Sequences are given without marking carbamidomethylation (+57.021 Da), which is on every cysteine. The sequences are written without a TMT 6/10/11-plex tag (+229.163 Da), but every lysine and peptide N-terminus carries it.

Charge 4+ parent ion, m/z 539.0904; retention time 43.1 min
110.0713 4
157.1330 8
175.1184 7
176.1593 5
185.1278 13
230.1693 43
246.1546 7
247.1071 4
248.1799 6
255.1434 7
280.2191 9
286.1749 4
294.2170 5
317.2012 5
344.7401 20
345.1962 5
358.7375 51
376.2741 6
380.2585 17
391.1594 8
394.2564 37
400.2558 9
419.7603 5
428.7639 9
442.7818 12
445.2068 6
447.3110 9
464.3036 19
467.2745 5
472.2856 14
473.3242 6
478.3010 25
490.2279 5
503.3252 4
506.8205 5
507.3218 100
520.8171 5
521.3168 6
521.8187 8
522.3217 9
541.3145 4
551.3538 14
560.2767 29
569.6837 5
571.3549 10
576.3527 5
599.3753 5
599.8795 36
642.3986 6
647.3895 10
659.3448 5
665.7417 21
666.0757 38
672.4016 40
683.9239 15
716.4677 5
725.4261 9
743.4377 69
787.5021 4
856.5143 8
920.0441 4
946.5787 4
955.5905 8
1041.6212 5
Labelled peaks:
  230.1693 intact tag
  294.2170 b1^2
  358.7375 b2^2
  376.2741 y1
  394.2564 b3^2
  400.2558 y7^3
  442.7818 b4^2
  447.3110 y2
  478.3010 b5^2
  551.3538 y6^2
  569.6837 b10^3
  576.3527 y3
  599.8795 y7^2
  647.3895 y4
  683.9239 y9^2
  716.4677 b2
  787.5021 b3
  955.5905 b5
Possible identities: {"KEAPAPPKAEAK": "99%"}
Mass error: -3.1 ppm | Explained intensity: 34% | Protein match: Large ribosomal subunit protein uL23 (Rpl23a, P62751) | Residues: 7-18 | Organism: Mus musculus

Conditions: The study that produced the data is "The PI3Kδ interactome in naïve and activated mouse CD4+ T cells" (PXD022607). organism=Mus musculus. Experimental condition: material: CD4+ T cell blasts; extract: streptavidin affinity purification; mixed: p110δ-AviTag vs control pull-down, unstimulated vs TCR-stimulated. Proteins were digested with trypsin. Run on Q Exactive Plus, fragmented with HCD.